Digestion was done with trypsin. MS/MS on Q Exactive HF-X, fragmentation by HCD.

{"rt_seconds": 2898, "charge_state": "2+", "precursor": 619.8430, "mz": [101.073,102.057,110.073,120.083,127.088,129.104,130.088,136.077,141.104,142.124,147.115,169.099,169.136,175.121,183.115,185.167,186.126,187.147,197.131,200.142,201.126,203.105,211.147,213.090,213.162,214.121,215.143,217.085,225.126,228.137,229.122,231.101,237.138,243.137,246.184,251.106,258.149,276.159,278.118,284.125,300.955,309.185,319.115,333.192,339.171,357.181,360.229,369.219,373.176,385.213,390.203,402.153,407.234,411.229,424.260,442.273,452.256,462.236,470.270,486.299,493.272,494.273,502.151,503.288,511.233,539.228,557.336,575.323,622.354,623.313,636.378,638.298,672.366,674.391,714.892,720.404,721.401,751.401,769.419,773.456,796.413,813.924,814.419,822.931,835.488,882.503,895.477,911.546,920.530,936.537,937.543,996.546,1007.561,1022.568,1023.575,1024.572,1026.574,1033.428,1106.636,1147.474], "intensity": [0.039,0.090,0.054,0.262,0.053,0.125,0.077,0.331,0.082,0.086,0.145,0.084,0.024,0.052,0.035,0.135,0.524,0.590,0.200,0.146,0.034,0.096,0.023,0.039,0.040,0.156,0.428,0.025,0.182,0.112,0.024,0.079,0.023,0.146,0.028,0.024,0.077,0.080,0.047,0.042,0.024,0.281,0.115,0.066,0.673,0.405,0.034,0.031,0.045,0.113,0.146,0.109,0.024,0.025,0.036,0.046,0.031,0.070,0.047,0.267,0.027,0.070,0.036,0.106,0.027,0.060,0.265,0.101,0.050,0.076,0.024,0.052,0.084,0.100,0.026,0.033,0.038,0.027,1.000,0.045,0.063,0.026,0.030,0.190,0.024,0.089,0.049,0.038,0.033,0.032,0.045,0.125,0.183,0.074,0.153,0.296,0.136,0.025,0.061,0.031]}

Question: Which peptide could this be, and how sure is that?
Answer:
  ELNLPDAPLEK 99%

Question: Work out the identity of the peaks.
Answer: 102.057: a1, 129.104: y1-H2O, 130.088: y1-NH3, 147.115: y1, 215.143: a2, 225.126: b2-H2O, 243.137: b2, 258.149: y2-H2O, 276.159: y2, 284.125: int(PDA), 339.171: b3-H2O, 357.181: b3, 385.213: y7^2, 411.229: int(APLE), 442.273: a4, 452.256: b4-H2O, 470.270: b4, 486.299: y4, 557.336: y5, 623.313: int(PDAPLE), 672.366: y6, 751.401: y7-H2O, 769.419: y7, 882.503: y8, 996.546: y9